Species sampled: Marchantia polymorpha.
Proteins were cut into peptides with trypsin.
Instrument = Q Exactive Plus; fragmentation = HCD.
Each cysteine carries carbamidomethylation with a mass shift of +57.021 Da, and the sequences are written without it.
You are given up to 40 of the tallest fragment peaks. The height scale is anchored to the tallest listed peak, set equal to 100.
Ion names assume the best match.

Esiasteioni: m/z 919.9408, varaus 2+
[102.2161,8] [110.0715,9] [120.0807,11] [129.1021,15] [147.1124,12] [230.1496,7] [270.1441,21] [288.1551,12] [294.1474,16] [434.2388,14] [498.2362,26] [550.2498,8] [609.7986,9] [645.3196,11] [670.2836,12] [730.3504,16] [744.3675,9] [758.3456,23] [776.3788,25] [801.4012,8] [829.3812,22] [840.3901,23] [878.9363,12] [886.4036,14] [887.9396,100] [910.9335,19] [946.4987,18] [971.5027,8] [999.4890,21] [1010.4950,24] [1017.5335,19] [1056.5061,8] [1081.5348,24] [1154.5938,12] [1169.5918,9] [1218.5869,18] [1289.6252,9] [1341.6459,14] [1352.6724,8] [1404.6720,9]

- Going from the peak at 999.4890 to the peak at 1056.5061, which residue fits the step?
  Here the gap is 57.0171, a match for glycine (G) with its residue mass of 57.0215.

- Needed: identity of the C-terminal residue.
  K, that is, lysine.

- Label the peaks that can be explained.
  147.1124 is y1; 294.1474 is y2; 498.2362 is y4; 670.2836 is y6; 840.3901 is y8; 1010.4950 is y10; 1081.5348 is y11; 1218.5869 is y12; 609.7986 is y12^2; 1289.6252 is y13; 645.3196 is y13^2; 288.1551 is b3; 550.2498 is b5; 758.3456 is b7; 829.3812 is b8; 886.4036 is b9; 999.4890 is b10; 1056.5061 is b11; 1169.5918 is b12; 1341.6459 is b14; 129.1021 is y1-H2O; 230.1496 is y2-CH4SO; 434.2388 is y4-CH4SO; 946.4987 is y10-CH4SO; 1017.5335 is y11-CH4SO; 1154.5938 is y12-CH4SO; 270.1441 is b3-H2O; 730.3504 is a7; 887.9396 is prec-CH4SO^2; 910.9335 is prec-H2O^2; 110.0715 is H immonium; 120.0807 is F immonium

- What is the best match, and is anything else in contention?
  SSIFDAHAGIGLGDGFM(+15.99)K
Conf.: 99%

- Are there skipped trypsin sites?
  No.

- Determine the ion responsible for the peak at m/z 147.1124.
  m/z 147.1124: y1, the last residue (K), charge 1+.

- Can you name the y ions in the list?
  y1, y2, y4, y6, y8, y10, y11, y12 and y13.

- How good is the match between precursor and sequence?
  Error in ppm: +0.1 (calculated m/z 919.9407).